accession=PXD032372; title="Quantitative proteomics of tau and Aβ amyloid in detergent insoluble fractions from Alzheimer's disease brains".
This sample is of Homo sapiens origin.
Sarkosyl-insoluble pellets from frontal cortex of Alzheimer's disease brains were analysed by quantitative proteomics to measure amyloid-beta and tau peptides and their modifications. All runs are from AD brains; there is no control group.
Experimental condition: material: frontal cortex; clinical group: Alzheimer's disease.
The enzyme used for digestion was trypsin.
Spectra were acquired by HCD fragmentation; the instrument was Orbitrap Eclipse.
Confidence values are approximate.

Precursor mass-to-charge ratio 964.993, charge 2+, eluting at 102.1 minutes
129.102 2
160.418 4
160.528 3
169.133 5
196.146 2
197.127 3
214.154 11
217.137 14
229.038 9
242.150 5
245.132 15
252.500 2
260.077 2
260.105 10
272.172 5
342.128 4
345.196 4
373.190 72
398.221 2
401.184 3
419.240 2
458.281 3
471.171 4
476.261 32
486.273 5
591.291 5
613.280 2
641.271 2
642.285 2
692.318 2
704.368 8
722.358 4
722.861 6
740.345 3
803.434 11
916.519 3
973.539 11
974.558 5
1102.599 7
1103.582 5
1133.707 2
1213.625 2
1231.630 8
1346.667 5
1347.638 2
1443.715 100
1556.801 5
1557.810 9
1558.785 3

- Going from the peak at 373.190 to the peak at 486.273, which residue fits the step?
  The difference is 113.083, which corresponds to leucine or isoleucine (L/I), residue mass 113.084.

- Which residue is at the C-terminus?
  R = arginine.

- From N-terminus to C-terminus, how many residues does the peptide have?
  Its length is 17 residues.

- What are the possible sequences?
  LMQIPDEEGIVIDGFPR (confidence 0.99)

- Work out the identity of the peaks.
  214.154 QI-CO internal, 217.137 a2, 242.150 QI internal, 245.132 b2, 260.105 MQ internal, 272.172 y2, 342.128 PDE internal, 345.196 a3, 373.190 b3, 419.240 y3, 458.281 a4, 471.171 PDEE internal, 476.261 y4, 486.273 b4, 591.291 y5, 704.368 y6, 722.358 y13²⁺, 722.861 y13²⁺ 13C, 803.434 y7, 916.519 y8, 973.539 y9, 1102.599 y10, 1213.625 y11-H2O, 1231.630 y11, 1346.667 y12, 1443.715 y13, 1556.801 y14

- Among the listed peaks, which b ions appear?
  b2, b3 and b4.